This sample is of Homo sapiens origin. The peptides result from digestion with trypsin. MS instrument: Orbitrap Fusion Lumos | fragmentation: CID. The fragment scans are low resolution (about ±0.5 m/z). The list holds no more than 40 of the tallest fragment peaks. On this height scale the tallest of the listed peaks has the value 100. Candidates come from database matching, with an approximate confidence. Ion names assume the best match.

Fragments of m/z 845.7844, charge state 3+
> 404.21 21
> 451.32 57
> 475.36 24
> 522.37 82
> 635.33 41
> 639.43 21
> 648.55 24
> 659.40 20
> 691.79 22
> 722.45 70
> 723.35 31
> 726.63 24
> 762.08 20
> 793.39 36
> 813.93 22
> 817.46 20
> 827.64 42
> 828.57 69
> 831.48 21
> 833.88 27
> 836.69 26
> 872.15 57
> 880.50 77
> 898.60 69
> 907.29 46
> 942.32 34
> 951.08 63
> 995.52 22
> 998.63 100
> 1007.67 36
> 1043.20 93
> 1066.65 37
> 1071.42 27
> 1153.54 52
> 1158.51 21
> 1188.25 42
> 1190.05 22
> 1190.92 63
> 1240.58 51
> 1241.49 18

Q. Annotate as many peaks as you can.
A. y1 451.32; y2 522.37; y3 635.33; y4 722.45; y5 793.39; y6 880.50; y7 995.52; y9 1153.54; y10 1240.58; b1 404.21; b2 475.36; b4 659.40; b6 942.32; b7 1071.42; b8 1158.51; b9++ 648.55; b10++ 691.79; b13++ 828.57; b14++ 872.15; b15++ 907.29; b16++ 951.08; b17++ 1007.67; b18++ 1043.20; b9-H2O++ 639.43; b12-H2O++ 762.08; b15-H2O++ 898.60; b17-H2O++ 998.63; a5 817.46; y8 or y18++ 1066.65; y4 isotope 723.35; y10 isotope 1241.49

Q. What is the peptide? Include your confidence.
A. [TMTpro]-VAPSWPESHSSADSASLAK[TMTpro] 99%

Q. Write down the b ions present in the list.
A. b1, b2, b4, b6, b7, b8, b9, b10, b13, b14, b15, b16, b17 and b18.

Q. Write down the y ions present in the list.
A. y1, y2, y3, y4, y5, y6, y7, y9 and y10.

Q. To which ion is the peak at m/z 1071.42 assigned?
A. m/z 1071.42 = b7; the first 7 residues (VAPSWPE), charge 1+.

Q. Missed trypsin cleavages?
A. No, none.